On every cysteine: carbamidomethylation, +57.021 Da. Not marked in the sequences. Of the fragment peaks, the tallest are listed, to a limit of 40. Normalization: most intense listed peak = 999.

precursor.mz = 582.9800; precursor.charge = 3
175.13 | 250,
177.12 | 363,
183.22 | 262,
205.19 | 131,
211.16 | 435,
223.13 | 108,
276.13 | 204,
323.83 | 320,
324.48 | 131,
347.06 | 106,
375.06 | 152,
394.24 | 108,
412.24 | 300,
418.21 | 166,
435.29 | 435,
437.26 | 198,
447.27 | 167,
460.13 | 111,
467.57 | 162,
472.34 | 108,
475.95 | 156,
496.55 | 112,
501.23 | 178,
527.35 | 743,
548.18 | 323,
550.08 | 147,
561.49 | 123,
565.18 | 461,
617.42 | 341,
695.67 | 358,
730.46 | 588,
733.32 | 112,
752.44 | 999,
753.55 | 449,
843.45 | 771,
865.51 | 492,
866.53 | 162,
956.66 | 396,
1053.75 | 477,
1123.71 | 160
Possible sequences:
#1 GFAVSYGSLIGFLPYR [0.99]
PTMs: none
Molecular formula: C85H123N19O21
Cleavages seen: 7 of 15
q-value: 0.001
Peaks accounted for:
mz,ion
175.13,y1
177.12,a2
205.19,b2
276.13,b3
418.21,y3-NH3
435.29,y3
548.18,y4
752.44,y6
753.55,y6 isotope
865.51,y7
866.53,y7 isotope

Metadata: The sample material stems from Arabidopsis thaliana. Conditions of this sample: treatment: CLE45 peptide; material: roots; dose: 20 nM; time: 3 h treatment; extract: anti-GFP immunoprecipitate, gel lane 15-250 kDa. Proteins were digested with trypsin. The measurements were made on Orbitrap Fusion. Fragment m/z values are accurate only to about 0.5.